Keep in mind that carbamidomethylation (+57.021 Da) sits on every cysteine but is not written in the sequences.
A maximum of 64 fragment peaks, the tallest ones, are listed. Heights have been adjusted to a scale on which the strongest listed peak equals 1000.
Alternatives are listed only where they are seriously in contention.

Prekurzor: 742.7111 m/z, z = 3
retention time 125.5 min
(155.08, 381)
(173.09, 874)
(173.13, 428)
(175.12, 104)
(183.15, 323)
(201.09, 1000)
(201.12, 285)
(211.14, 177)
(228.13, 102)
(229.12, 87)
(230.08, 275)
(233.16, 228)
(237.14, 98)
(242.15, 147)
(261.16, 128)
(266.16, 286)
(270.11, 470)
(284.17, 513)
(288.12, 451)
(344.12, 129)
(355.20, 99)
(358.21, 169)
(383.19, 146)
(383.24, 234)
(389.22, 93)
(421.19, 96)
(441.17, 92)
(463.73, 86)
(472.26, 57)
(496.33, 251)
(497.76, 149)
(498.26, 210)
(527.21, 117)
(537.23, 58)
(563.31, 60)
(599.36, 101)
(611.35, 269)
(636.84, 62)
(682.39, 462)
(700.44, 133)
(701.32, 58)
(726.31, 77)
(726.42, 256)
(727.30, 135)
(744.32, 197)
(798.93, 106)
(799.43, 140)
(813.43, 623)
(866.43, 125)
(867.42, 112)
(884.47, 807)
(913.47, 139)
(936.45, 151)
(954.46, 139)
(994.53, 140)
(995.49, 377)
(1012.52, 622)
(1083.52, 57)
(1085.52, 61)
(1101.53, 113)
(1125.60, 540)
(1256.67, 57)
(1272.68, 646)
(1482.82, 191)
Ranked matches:
1) AESLNDNPIFIQAMADIVHK, 99%
Modifications: none | Matched intensity: 87% | Protein match: Ferrochelatase (NEMVEDRAFT_v1g186132, A7S629) | Position in protein: 352-371 | Neutral mass: 2225.111 Da | Residues the ladder does not order: A1-E2, N5-D6, P8-I9, H19-K20
Ions assigned: a2 (173.09); internal SL-CO (173.13); internal PI-CO (183.15); b2 (201.09); internal SL (201.12); internal PI (211.14); internal LN (228.13); internal DI (229.12); internal ND (230.08); internal IF-CO (233.16); internal VH (237.14); internal IQ (242.15); internal IF (261.16); y2-H2O (266.16); b3-H2O (270.11); y2 (284.17); b3 (288.12); internal NDN (344.12); internal PIF (358.21); b4-H2O (383.19); y3 (383.24); internal NDNP (441.17); internal NPIF (472.26); y4 (496.33); y9-H2O^2 (497.76); y9-NH3^2 (498.26); y10^2 (563.31); internal PIFIQ (599.36); y5 (611.35); y11^2 (636.84); y6 (682.39); b7-H2O (726.31); b7 (744.32); y14^2 (798.93); y14^2 iso1 (799.43); y7 (813.43); y8 (884.47); y16^2 (913.47); b9-H2O (936.45); b9 (954.46); y9-H2O (994.53); y9-NH3 (995.49); y9 (1012.52); b10-H2O (1083.52); b10 (1101.53); y10 (1125.60); y11 (1272.68); y13 (1482.82)

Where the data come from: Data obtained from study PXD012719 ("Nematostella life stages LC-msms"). The sample originates from Nematostella vectensis. Cleavage enzyme: trypsin. Fragmentation by HCD; spectra measured on Q Exactive.